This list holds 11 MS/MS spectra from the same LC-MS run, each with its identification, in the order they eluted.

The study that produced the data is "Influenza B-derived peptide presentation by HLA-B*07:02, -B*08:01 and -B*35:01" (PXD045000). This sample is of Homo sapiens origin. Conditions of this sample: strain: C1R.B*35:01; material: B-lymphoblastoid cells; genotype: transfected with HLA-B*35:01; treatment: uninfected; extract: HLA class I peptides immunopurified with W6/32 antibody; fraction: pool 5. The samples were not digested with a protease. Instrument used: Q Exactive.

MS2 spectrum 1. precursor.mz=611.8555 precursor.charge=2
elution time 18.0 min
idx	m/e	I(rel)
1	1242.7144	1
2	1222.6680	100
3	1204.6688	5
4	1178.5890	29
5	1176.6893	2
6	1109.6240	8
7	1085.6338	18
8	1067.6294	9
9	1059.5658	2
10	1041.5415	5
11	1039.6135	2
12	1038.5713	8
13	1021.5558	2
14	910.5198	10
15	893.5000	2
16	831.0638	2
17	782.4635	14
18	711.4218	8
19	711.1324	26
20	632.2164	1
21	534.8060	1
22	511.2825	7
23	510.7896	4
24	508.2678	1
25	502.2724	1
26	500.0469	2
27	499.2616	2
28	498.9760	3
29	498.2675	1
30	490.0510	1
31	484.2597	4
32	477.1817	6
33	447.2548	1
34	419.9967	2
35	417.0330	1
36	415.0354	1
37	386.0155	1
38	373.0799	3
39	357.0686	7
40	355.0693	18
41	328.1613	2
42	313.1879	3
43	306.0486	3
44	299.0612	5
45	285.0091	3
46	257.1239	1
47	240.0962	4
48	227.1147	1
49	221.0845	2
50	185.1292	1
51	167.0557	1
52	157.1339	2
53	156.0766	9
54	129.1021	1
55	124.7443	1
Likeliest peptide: LAQQAVKRTAH (99%)
Mods: none | Calculated mass: 1221.6942 Da | Backbone bonds with an ion: 9 of 10 | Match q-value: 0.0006
Marked peaks: y1 at 156.0766 | y2 at 227.1147 | y3 at 328.1613 | y4 at 484.2597 | y6 at 711.4218 | y7 at 782.4635 | y8 at 910.5198 | y9 at 1038.5713 | y10 at 1109.6240 | b2 at 185.1292 | b3 at 313.1879 | b10 at 1067.6294 | y8-17 at 893.5000 | y8-17^2 at 447.2548 | y9-17 at 1021.5558 | y9-18^2 at 510.7896 | y9-17^2 at 511.2825 | a2 at 157.1339

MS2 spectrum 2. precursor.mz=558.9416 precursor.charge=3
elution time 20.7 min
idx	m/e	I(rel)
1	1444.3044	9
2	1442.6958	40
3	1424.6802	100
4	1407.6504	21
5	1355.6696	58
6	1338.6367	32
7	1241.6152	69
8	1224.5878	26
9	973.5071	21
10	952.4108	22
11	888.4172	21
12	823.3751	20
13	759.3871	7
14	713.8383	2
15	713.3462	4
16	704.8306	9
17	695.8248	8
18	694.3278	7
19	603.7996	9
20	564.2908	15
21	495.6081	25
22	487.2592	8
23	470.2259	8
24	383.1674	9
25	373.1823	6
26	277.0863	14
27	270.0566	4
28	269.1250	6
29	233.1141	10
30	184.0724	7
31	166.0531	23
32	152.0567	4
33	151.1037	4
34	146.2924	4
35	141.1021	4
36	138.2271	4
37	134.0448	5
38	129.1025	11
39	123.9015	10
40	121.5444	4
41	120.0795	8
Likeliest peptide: TDRIKANSSPGNNSVD (90%)
Mods: none | Calculated mass: 1673.7969 Da | Backbone bonds with an ion: 7 of 15 | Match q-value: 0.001
Marked peaks: y1 at 134.0448 | y2 at 233.1141 | b3 at 373.1823 | b9 at 973.5071 | b9^2 at 487.2592 | b11^2 at 564.2908 | b12 at 1241.6152 | b13 at 1355.6696 | b14 at 1442.6958 | b12-17 at 1224.5878 | b13-17 at 1338.6367 | b14-18 at 1424.6802 | b14-17^2 at 713.3462 | int PGN at 269.1250 | int PGNN at 383.1674

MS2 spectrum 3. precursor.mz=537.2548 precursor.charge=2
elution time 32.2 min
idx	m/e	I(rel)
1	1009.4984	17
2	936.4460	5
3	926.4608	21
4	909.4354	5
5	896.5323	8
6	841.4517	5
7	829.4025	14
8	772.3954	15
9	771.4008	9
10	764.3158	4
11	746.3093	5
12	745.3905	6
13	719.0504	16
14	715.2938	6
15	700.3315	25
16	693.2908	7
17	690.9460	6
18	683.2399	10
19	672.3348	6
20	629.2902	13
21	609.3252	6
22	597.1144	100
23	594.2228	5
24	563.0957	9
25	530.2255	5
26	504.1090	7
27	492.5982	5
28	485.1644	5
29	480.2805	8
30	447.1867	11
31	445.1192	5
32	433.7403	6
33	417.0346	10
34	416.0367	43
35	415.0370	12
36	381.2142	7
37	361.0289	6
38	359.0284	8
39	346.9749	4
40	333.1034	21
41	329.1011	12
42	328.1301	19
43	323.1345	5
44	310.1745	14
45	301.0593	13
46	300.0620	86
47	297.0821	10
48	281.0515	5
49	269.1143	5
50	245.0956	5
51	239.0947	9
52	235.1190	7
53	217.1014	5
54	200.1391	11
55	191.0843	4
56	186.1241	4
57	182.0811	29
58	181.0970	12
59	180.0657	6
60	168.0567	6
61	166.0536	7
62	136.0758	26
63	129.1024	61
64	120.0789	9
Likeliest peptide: M(+15.99)PGYEVAKY (99%)
Mods: oxidation on M1 | Calculated mass: 1072.4899 Da | Backbone bonds with an ion: 8 of 8 | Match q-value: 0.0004
Marked peaks: y1 at 182.0811 | y2 at 310.1745 | y3 at 381.2142 | y4 at 480.2805 | y5 at 609.3252 | y6 at 772.3954 | y7 at 829.4025 | y8 at 926.4608 | b2 at 245.0956 | b5 at 594.2228 | b6 at 693.2908 | y8-17 at 909.4354 | b2-64 at 181.0970 | b5-64 at 530.2255 | b6-64 at 629.2902 | b7-64 at 700.3315 | b7-18 at 746.3093 | a2 at 217.1014 | int PGYE at 447.1867 | imm. Y at 136.0758

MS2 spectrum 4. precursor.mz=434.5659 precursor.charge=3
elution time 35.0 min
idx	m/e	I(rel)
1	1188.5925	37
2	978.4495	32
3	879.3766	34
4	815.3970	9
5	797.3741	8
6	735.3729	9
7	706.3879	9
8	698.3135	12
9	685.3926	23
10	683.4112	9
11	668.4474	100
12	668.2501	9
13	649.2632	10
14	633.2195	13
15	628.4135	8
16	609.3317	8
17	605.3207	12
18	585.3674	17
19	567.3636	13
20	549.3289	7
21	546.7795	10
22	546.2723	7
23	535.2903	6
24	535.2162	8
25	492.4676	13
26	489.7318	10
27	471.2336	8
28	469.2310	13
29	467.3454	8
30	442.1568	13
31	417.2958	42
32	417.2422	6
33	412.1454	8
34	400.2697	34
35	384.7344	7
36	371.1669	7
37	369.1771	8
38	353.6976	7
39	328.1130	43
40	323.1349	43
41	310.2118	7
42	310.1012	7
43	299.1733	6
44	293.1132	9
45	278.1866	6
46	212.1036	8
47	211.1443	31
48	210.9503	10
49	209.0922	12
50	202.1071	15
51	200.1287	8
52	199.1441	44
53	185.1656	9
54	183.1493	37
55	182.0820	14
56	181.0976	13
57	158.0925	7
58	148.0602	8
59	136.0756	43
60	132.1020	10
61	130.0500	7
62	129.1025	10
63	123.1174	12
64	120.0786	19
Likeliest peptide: LPLVTDKSHEY (99%)
Mods: none | Calculated mass: 1300.6663 Da | Backbone bonds with an ion: 6 of 10 | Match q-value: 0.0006
Marked peaks: y1 at 182.0820 | y4 at 535.2162 | y7 at 879.3766 | y8 at 978.4495 | y8^2 at 489.7318 | y9^2 at 546.2723 | y10 at 1188.5925 | b2 at 211.1443 | y2-18 at 293.1132 | a2 at 183.1493 | int PLV at 310.2118 | imm. Y at 136.0756

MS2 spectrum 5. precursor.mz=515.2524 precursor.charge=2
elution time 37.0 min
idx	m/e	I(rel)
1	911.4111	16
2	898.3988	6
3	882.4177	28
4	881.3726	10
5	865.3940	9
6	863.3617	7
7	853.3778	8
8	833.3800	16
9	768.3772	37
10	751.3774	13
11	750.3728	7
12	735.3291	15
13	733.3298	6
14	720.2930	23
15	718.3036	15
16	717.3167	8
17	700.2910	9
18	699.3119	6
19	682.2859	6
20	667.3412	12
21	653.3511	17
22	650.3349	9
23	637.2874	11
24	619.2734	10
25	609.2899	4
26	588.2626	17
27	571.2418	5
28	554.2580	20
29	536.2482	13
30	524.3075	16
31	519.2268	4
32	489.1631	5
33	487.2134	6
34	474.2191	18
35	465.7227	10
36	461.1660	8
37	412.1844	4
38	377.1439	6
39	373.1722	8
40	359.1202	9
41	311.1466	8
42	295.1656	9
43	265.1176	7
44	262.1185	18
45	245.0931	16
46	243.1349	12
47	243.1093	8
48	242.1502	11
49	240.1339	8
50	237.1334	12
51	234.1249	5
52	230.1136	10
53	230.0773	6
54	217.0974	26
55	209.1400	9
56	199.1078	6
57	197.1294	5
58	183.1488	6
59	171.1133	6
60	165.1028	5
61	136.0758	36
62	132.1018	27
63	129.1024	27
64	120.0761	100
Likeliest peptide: FNDEKTYL (99%)
Mods: none | Calculated mass: 1028.4815 Da | Backbone bonds with an ion: 6 of 7 | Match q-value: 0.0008
Marked peaks: y1 at 132.1018 | y2 at 295.1656 | y4 at 524.3075 | y5 at 653.3511 | y6 at 768.3772 | y7 at 882.4177 | b2 at 262.1185 | b3 at 377.1439 | b6 at 735.3291 | b7 at 898.3988 | y6-18 at 750.3728 | y7-17 at 865.3940 | b2-17 at 245.0931 | b4-17 at 489.1631 | b6-18 at 717.3167 | b6-17 at 718.3036 | b7-17 at 881.3726 | a2 at 234.1249 | int NDE at 359.1202 | int DEK at 373.1722 | int DEKT at 474.2191 | int NDEK at 487.2134 | imm. Y at 136.0758

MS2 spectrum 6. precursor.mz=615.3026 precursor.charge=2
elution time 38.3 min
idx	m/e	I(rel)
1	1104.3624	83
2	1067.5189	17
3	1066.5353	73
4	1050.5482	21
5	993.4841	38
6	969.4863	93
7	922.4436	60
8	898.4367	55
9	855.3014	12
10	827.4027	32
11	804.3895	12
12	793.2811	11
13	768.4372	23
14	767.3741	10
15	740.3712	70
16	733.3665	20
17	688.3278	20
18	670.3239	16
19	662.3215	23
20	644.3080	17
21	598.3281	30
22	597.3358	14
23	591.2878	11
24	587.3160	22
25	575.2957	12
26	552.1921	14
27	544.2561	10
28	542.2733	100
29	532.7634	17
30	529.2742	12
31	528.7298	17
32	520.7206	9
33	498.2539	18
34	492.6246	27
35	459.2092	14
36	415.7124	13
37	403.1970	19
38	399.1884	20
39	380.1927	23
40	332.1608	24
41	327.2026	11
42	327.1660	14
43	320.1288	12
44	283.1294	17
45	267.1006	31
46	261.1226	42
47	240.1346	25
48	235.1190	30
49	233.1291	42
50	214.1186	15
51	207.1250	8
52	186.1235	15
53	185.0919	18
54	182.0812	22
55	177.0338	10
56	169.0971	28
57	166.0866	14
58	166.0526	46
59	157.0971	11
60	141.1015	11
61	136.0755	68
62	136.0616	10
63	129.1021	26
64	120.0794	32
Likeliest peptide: YPAASPTPHAAF (99%)
Mods: none | Calculated mass: 1228.5877 Da | Backbone bonds with an ion: 9 of 11 | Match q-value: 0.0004
Marked peaks: y1 at 166.0866 | y5 at 542.2733 | y7 at 740.3712 | y8 at 827.4027 | y9 at 898.4367 | y10 at 969.4863 | y11 at 1066.5353 | b2 at 261.1226 | b3 at 332.1608 | b4 at 403.1970 | b7 at 688.3278 | b9 at 922.4436 | b10 at 993.4841 | b11^2 at 532.7634 | b7-18 at 670.3239 | b8-18 at 767.3741 | a2 at 233.1291 | int PA-28 at 141.1015 | int SP-28 at 157.0971 | int PA at 169.0971 | int SP at 185.0919 | int PH-28 at 207.1250 | int PH at 235.1190 | int PAA at 240.1346 | int PAAS at 327.1660 | int PTPHAA at 575.2957 | imm. F at 120.0794 | imm. Y at 136.0755

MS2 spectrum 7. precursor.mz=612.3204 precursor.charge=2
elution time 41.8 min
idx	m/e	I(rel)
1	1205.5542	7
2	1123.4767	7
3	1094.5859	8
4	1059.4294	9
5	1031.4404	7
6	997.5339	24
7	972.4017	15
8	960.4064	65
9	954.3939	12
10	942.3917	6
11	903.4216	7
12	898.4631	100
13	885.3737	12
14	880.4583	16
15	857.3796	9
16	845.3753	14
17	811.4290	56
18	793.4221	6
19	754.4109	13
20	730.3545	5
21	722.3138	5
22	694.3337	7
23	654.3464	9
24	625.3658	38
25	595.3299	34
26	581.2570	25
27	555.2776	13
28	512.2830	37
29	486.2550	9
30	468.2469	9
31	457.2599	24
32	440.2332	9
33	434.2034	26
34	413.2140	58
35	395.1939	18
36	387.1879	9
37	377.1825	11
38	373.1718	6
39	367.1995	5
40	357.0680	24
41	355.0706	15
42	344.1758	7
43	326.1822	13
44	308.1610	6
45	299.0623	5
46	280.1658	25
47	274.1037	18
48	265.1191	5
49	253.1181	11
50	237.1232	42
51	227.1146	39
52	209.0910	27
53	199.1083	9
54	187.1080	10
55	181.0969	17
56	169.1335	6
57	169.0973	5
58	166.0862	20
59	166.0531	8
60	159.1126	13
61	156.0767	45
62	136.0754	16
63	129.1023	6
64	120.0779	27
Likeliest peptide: EPVSGELVSVAH (99%)
Mods: none | Calculated mass: 1222.6194 Da | Backbone bonds with an ion: 8 of 11 | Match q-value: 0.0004
Marked peaks: y1 at 156.0767 | y2 at 227.1146 | y3 at 326.1822 | y4 at 413.2140 | y5 at 512.2830 | y6 at 625.3658 | y7 at 754.4109 | y11 at 1094.5859 | b8 at 811.4290 | b9 at 898.4631 | b10 at 997.5339 | b2-18 at 209.0910 | b3-18 at 308.1610 | b4-18 at 395.1939 | b6-18 at 581.2570 | b7-18 at 694.3337 | a2 at 199.1083 | int VS-28 at 159.1126 | int VS-18 at 169.0973 | int VS at 187.1080 | int SGE at 274.1037 | int VSGE at 373.1718 | int SGEL at 387.1879
Another precursor seems to contribute: TYDDRAYSSF, 2+, precursor 612.77. Ions: y1 at 166.0862 | y2 at 253.1181 | b2 at 265.1191 | b6 at 722.3138 | y6 at 730.3545 | y7 at 845.3753 | b7 at 885.3737 | y8 at 960.4064 | b8 at 972.4017 | y9 at 1123.4767

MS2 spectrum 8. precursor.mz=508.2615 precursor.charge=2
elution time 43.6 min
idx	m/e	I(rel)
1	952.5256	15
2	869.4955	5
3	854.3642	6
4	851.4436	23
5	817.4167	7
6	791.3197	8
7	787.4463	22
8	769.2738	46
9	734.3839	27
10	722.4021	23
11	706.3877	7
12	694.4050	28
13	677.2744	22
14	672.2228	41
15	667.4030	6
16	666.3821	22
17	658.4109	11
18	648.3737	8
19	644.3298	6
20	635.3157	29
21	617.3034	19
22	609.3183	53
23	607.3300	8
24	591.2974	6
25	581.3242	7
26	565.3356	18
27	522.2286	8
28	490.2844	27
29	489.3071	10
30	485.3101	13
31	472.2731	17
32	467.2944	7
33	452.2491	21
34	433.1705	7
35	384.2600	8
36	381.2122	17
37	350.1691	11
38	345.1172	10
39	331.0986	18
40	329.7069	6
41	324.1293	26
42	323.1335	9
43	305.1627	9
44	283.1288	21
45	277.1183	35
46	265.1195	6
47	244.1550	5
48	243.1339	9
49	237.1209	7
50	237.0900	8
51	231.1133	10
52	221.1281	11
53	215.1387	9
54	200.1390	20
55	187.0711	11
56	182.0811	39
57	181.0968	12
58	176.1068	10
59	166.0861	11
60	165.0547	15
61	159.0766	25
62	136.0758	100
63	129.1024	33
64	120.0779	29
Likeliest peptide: DAYTLAKAY (99%)
Mods: none | Calculated mass: 1014.5022 Da | Backbone bonds with an ion: 6 of 8 | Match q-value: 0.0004
Marked peaks: y1 at 182.0811 | y3 at 381.2122 | y4 at 452.2491 | y5 at 565.3356 | y6 at 666.3821 | b2 at 187.0711 | y6-18 at 648.3737 | b4-18 at 433.1705 | b8-17 at 817.4167 | a2 at 159.0766 | int LAKA at 384.2600 | imm. Y at 136.0758

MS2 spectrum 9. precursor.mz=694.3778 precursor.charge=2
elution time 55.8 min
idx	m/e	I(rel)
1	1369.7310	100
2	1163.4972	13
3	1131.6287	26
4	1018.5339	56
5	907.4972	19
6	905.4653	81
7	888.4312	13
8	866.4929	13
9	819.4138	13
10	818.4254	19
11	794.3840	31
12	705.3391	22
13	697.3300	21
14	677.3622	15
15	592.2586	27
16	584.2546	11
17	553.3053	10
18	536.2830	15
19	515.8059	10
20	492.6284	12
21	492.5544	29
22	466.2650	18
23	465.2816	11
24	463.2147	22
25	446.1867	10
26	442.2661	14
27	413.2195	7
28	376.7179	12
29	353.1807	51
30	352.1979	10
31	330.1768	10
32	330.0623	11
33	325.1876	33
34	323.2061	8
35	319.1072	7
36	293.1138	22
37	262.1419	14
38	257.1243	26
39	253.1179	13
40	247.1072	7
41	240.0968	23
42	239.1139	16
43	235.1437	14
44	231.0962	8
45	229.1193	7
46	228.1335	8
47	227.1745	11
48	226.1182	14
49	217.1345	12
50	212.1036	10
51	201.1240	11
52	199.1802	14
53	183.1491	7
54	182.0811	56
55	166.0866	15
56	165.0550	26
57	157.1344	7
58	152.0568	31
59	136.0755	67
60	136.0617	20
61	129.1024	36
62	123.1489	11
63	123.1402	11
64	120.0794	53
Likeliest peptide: QQILSLLESNKD (99%)
Mods: none | Calculated mass: 1386.7355 Da | Backbone bonds with an ion: 8 of 11 | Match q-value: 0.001
Marked peaks: y2 at 262.1419 | y4 at 463.2147 | y5 at 592.2586 | y6 at 705.3391 | y6^2 at 353.1807 | y7 at 818.4254 | y8 at 905.4653 | y9 at 1018.5339 | y10 at 1131.6287 | b2 at 257.1243 | y4-17 at 446.1867 | y8-17 at 888.4312 | b2-18 at 239.1139 | b2-17 at 240.0968 | b3-18 at 352.1979 | b4-18 at 465.2816 | b4-17 at 466.2650 | b5-17 at 553.3053 | int SNK at 330.1768 | int QILS at 442.2661

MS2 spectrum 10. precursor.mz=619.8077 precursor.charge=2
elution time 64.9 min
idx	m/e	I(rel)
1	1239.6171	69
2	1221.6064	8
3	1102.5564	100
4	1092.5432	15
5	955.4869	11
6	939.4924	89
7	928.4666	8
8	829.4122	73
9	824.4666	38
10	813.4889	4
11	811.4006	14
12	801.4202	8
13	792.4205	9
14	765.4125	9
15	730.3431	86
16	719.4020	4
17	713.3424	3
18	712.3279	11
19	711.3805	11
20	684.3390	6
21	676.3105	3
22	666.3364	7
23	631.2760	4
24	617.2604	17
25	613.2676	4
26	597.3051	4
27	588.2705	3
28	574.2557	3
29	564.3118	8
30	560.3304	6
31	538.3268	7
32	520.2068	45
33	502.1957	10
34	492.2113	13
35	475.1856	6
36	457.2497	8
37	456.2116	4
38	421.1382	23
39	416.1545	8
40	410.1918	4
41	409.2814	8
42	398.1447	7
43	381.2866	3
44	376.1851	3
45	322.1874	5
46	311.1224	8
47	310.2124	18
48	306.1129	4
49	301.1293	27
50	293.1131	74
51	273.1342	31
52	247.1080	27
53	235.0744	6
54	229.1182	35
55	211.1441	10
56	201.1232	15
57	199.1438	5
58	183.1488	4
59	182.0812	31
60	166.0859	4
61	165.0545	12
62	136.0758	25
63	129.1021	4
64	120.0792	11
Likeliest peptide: M(+15.99)SADVPLVVEY (99%)
Mods: oxidation on M1 | Calculated mass: 1237.5900 Da | Backbone bonds with an ion: 9 of 10 | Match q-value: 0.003
Marked peaks: y1 at 182.0812 | y2 at 311.1224 | y3 at 410.1918 | y6 at 719.4020 | b2 at 235.0744 | b3 at 306.1129 | b4 at 421.1382 | b5 at 520.2068 | b6 at 617.2604 | b7 at 730.3431 | b8 at 829.4122 | y2-18 at 293.1131 | b5-64 at 456.2116 | b5-18 at 502.1957 | b7-18 at 712.3279 | b8-64 at 765.4125 | b8-18 at 811.4006 | a5 at 492.2113 | a8 at 801.4202 | int VPL at 310.2124 | int VPLV at 409.2814 | int PLVVE at 538.3268 | imm. Y at 136.0758
Another precursor seems to contribute: HYDLFIERF, 2+, precursor 620.31. Ions: y1 at 166.0859 | b2 at 301.1293 | y2 at 322.1874 | b3 at 416.1545 | y4 at 564.3118 | b5 at 676.3105 | y5 at 711.3805 | y6 at 824.4666 | y7 at 939.4924 | y8 at 1102.5564

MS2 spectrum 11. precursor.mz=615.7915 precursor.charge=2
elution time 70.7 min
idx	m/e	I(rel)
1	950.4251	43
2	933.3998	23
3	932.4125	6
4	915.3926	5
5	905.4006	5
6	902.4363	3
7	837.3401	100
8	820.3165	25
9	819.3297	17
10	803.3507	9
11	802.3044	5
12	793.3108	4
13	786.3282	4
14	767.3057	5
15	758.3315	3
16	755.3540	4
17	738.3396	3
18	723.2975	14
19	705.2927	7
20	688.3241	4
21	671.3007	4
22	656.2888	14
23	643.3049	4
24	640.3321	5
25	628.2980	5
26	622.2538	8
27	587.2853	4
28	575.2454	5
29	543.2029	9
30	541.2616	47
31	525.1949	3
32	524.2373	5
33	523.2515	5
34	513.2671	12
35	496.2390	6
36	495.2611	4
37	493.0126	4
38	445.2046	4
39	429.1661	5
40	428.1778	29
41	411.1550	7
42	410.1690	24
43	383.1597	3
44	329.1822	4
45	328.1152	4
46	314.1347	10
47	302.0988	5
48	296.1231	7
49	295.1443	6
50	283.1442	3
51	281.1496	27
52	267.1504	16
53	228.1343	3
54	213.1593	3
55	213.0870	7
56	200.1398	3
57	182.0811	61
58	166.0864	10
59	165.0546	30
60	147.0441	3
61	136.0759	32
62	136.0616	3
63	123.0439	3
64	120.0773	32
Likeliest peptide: FFDPDTNIVY (99%)
Mods: none | Calculated mass: 1229.5605 Da | Backbone bonds with an ion: 7 of 9 | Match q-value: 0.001
Marked peaks: y1 at 182.0811 | y2 at 281.1496 | b2 at 295.1443 | b3 at 410.1690 | b5 at 622.2538 | b6 at 723.2975 | b7 at 837.3401 | b8 at 950.4251 | b6-18 at 705.2927 | b7-18 at 819.3297 | b7-17 at 820.3165 | b8-18 at 932.4125 | b8-17 at 933.3998 | a2 at 267.1504 | int NI-28 at 200.1398 | int DP at 213.0870 | int IV at 213.1593 | int NI at 228.1343 | int PDT-18 at 296.1231 | int PDT at 314.1347 | int DPD at 328.1152 | int TNI at 329.1822 | int PDTN at 428.1778 | int PDTNI at 541.2616 | int PDTNIV at 640.3321 | imm. Y at 136.0759